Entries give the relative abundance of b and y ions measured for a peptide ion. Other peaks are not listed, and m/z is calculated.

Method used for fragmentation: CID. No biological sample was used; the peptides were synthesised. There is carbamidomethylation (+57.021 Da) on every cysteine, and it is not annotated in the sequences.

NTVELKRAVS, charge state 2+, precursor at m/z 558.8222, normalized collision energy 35
216.098	20	b2
280.679	2	y5 2+
315.166	13	b3
337.221	10	y6 2+
343.198	2	b6 2+
401.743	7	y7 2+
432.257	79	y4
444.209	21	b4
451.277	64	y8 2+
501.801	30	y9 2+
673.436	65	y6
685.388	2	b6
802.478	100	y7
901.547	36	y8

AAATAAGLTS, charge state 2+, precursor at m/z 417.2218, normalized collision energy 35
143.081	4	b2
207.098	16	y2
214.119	5	b3
315.166	12	b4
320.182	4	y3
377.203	64	y4
386.203	24	b5
448.240	28	y5
457.241	100	b6
514.262	7	b7
519.277	20	y6
620.325	10	y7
627.346	34	b8
691.362	5	y8
728.394	35	b9

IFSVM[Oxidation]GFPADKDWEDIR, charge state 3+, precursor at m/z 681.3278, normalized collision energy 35
261.160	5	b2
288.203	14	y2
348.192	2	b3
481.241	2	y7 2+
532.273	3	y4
594.296	6	b5
622.799	15	y10 2+
662.816	9	b12 2+
696.333	2	y11 2+
718.352	3	y5
724.844	16	y12 2+
798.385	28	b7
833.379	3	y6
847.896	10	y14 2+
877.890	16	b15 2+
891.412	100	y15 2+
964.946	12	y16 2+
966.475	6	b9
1244.591	1	y10

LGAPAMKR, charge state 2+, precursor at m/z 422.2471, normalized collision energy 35
171.113	22	b2
175.119	14	y1
242.150	14	b3
301.676	100	y5 2+
303.214	4	y2
337.194	53	y6 2+
339.203	1	b4
365.705	42	y7 2+
410.240	2	b5
434.254	6	y3
505.292	7	y4
541.280	11	b6
602.344	71	y5
669.375	2	b7
673.381	6	y6
730.403	9	y7

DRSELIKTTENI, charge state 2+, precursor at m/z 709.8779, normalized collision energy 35
246.145	4	y2
272.135	3	b2
357.693	2	b6 2+
359.167	3	b3
375.187	3	y3
421.740	2	b7 2+
472.264	6	b8 2+
476.235	5	y4
488.210	18	b4
522.788	1	b9 2+
530.798	4	y9 2+
574.314	6	y10 2+
577.283	12	y5
587.309	12	b10 2+
601.294	39	b5
644.331	30	b11 2+
652.364	100	y11 2+
714.378	50	b6
818.462	9	y7
842.473	62	b7
931.546	8	y8
943.521	14	b8
1044.568	5	b9
1060.589	2	y9
1147.620	5	y10
1173.611	9	b10

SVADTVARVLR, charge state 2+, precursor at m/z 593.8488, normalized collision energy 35
175.119	5	y1
187.108	3	b2
288.203	3	y2
357.243	2	y6 2+
373.172	1	b4
387.271	6	y3
407.767	100	y7 2+
465.280	6	y8 2+
474.219	2	b5
500.799	7	y9 2+
550.333	2	y10 2+
573.288	1	b6
614.410	3	y5
713.478	2	y6
800.426	4	b8
899.495	5	b9
1012.579	17	b10

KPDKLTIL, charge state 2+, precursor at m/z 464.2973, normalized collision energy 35
226.155	10	b2
245.186	10	y2
341.182	8	b3
342.208	2	b6 2+
398.750	100	b7 2+
400.250	17	y7 2+
469.277	4	b4
582.361	23	b5
587.413	8	y5
683.409	15	b6
702.440	15	y6
796.493	12	b7
799.492	60	y7

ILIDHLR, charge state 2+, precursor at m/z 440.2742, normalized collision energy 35
175.119	3	y1
227.175	30	b2
288.203	4	y2
327.190	36	y5 2+
340.259	3	b3
383.732	34	y6 2+
425.262	13	y3
455.286	2	b4
540.289	32	y4
592.345	3	b5
653.373	100	y5
705.429	3	b6
766.457	7	y6

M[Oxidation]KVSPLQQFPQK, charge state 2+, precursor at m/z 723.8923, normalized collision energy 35
276.138	18	b2
372.224	25	y3
375.206	33	b3
444.751	4	y7 2+
462.238	18	b4
519.293	12	y4
647.351	7	y5
650.375	5	y11 2+
672.375	5	b6
775.410	7	y6
800.433	7	b7
888.494	4	y7
928.492	9	b8
985.547	60	y8
1072.579	100	y9
1075.560	26	b9
1171.647	40	y10
1172.613	26	b10
1300.672	4	b11

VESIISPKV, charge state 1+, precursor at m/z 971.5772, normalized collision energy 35
316.150	6	b3
343.234	74	y3
429.234	7	b4
430.266	74	y4
542.318	5	b5
543.350	37	y5
629.350	41	b6
656.434	12	y6
726.403	17	b7
743.466	100	y7
854.498	18	b8
872.509	58	y8

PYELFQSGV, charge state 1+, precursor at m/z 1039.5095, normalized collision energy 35
390.166	27	b3
503.250	27	b4
537.267	20	y5
650.351	67	y6
778.377	100	b6
779.393	13	y7
865.409	47	b7
922.430	60	b8

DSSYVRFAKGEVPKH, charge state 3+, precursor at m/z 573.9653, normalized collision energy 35
333.682	2	y6 2+
381.224	4	y3
453.162	2	b4
463.722	1	b8 2+
480.293	3	y4
506.782	5	y9 2+
527.769	3	b9 2+
552.230	5	b5
556.280	22	b10 2+
584.833	2	y10 2+
609.336	1	y5
620.801	3	b11 2+
634.367	3	y11 2+
666.357	8	y6
670.336	6	b12 2+
708.331	3	b6
715.899	6	y12 2+
718.862	5	b13 2+
759.415	12	y13 2+
782.910	100	b14 2+
794.452	2	y7
855.400	1	b7
926.437	7	b8
1054.532	3	b9
1240.596	1	b11
1339.664	13	b12